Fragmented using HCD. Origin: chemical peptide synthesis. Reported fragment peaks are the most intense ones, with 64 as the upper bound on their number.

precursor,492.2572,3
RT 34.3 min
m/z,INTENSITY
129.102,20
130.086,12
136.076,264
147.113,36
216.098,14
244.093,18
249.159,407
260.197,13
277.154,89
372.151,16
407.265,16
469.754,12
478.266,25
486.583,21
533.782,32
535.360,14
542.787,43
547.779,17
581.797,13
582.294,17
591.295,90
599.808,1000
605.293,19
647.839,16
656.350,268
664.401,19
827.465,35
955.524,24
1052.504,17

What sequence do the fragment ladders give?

The 3+ precursor ion, m/z 492.2572, has neutral mass 1473.750 Da.

y ions, from the C-terminus, starting at water plus a proton (19.018):
y1 147.113: +128.095 = K
y2 260.197: +113.084 = L/I
y3 407.265: +147.068 = F
y4 535.360: +128.095 = K
y5 664.401: +129.041 = E
y6 827.465: +163.064 = Y
y7 955.524: +128.059 = Q
Spacing between the final y ion and MH+: 519.23 = an unread stretch

Partial sequence: <gap 519.23>QYEKFLK. L = Leu or Ile.

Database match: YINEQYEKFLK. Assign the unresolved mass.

519.23 Da is YINE, whose residues add up to 519.233.
The whole peptide comes to 1473.750 Da, against 1473.750 measured.

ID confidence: 0.99
Explained peaks: 129.102 [y1-H2O], 130.086 [y1-NH3], 136.076 [imm Y], 147.113 [y1], 216.098 [internal-NE-CO], 244.093 [internal-NE], 249.159 [a2], 260.197 [y2], 277.154 [b2], 372.151 [internal-NEQ], 407.265 [y3], 469.754 [y7-NH3^2], 478.266 [y7^2], 486.583 [parent-NH3^3], 533.782 [y8-H2O^2], 535.360 [y4], 542.787 [y8^2], 591.295 [y9-NH3^2], 599.808 [y9^2], 647.839 [y10-NH3^2], 656.350 [y10^2], 664.401 [y5], 827.465 [y6], 955.524 [y7]